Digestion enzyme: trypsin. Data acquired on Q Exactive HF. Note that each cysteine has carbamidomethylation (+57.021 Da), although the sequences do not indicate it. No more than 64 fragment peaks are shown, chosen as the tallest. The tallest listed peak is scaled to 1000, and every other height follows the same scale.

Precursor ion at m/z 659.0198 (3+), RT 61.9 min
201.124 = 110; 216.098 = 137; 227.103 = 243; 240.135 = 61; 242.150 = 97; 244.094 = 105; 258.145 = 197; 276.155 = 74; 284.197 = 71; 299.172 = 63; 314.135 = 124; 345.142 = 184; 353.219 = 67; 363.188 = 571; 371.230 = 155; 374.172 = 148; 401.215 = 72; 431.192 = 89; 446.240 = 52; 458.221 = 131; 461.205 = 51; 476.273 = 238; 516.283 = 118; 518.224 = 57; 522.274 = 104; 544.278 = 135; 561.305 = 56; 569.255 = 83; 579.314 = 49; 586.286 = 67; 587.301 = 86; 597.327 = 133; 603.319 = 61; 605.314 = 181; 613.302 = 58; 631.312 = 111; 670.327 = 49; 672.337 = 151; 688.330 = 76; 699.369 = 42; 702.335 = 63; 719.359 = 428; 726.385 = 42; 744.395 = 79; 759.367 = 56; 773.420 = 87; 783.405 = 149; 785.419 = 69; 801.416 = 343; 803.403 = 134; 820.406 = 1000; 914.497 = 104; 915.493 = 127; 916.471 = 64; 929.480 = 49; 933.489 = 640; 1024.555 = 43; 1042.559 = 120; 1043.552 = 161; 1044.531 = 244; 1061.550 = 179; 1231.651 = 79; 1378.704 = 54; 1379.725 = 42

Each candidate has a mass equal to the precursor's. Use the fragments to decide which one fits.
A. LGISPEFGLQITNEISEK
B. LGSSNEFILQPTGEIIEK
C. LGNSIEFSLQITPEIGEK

Chosen: A (LGISPEFGLQITNEISEK). b and y ions that find a matching peak: 16 for A, 2 for B and 1 for C.

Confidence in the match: confident, 99%
Peaks accounted for: internal IS = 201.124, internal TN = 216.098, internal PE = 227.103, internal LQ = 242.150, internal NE = 244.094, y(2)-H2O = 258.145, y(2) = 276.155, b(3) = 284.197, internal GLQ = 299.172, internal SPE = 314.135, internal TNE = 345.142, b(4)-H2O = 353.219, y(3) = 363.188, b(4) = 371.230, internal PEF = 374.172, internal PEFG = 431.192, internal FGLQ = 446.240, internal SPEF = 461.205, y(4) = 476.273, y(9)-H2O²⁺ = 522.274, internal PEFGL = 544.278, b(6)-H2O = 579.314, y(5)-H2O = 587.301, b(6) = 597.327, y(5) = 605.314, internal PEFGLQ = 672.337, y(6)-NH3 = 702.335, y(6) = 719.359, b(7)-H2O = 726.385, b(7) = 744.395, a(8) = 773.420, b(8)-H2O = 783.405, b(8) = 801.416, y(7) = 820.406, b(9) = 914.497, y(8)-NH3 = 916.471, y(8) = 933.489, b(10)-H2O = 1024.555, b(10) = 1042.559, y(9)-NH3 = 1044.531, y(9) = 1061.550, y(11) = 1231.651